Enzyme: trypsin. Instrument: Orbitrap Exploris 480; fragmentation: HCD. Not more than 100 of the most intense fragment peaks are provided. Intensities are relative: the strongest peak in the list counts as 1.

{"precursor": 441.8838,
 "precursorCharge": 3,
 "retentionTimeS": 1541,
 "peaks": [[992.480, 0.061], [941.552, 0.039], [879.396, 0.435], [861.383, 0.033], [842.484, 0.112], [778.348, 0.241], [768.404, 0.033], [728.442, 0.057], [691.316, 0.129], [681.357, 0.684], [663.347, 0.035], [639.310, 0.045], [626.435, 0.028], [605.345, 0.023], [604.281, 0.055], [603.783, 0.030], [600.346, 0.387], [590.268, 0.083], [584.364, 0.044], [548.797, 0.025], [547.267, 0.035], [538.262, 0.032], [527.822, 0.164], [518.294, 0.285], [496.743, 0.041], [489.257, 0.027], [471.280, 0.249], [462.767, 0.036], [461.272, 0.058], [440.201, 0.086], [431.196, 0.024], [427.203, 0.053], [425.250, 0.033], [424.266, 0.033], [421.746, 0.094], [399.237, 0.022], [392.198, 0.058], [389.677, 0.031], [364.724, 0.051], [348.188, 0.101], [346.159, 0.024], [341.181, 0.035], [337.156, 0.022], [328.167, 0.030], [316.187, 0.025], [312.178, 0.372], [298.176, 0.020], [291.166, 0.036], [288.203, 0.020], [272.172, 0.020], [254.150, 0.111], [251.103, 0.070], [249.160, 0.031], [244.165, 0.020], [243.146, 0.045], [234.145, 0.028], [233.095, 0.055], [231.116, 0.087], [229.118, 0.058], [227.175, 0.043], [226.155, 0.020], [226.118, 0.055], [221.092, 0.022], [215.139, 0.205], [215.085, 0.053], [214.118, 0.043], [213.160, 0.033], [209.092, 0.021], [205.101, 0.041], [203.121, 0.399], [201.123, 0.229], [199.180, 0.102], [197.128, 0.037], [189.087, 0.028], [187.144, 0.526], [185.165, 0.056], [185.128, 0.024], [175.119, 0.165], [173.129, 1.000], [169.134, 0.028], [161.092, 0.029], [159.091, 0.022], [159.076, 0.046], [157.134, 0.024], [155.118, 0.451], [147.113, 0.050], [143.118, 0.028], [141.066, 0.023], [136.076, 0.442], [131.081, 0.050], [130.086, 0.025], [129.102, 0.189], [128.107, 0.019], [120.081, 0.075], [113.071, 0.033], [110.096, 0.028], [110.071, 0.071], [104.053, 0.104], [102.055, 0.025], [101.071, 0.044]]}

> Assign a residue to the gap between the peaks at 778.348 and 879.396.
Gap: 101.048 | Match: threonine (T) | Residue mass: 101.048

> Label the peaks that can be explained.
175.119 = y1, 312.178 = y2, 427.203 = y3, 590.268 = y4, 691.316 = y5, 346.159 = y5^2+, 778.348 = y6, 389.677 = y6^2+, 879.396 = y7, 440.201 = y7^2+, 992.480 = y8, 496.743 = y8^2+, 547.267 = y9^2+, 231.116 = b2, 205.101 = y3-H2O^2+, 337.156 = y5-H2O^2+, 861.383 = y7-H2O, 431.196 = y7-H2O^2+, 538.262 = y9-H2O^2+, 603.783 = y10-H2O^2+, 203.121 = a2, 298.176 = int. TLT-H2O, 316.187 = int. TLT, 104.053 = imm M, 110.071 = imm H, 136.076 = imm Y

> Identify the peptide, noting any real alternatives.
VMTLTSTYDHR [99%]

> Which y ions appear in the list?
y1, y2, y3, y4, y5, y6, y7, y8 and y9.

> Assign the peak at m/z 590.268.
At m/z 590.268: y4, corresponding to the last 4 residues (YDHR), charge 1+.

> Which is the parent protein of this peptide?
Multifunctional 2-oxoglutarate metabolism enzyme (kgd, A0AA37FC62, Streptomyces albidoflavus), residues 345 to 355.

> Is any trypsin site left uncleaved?
No missed cleavages.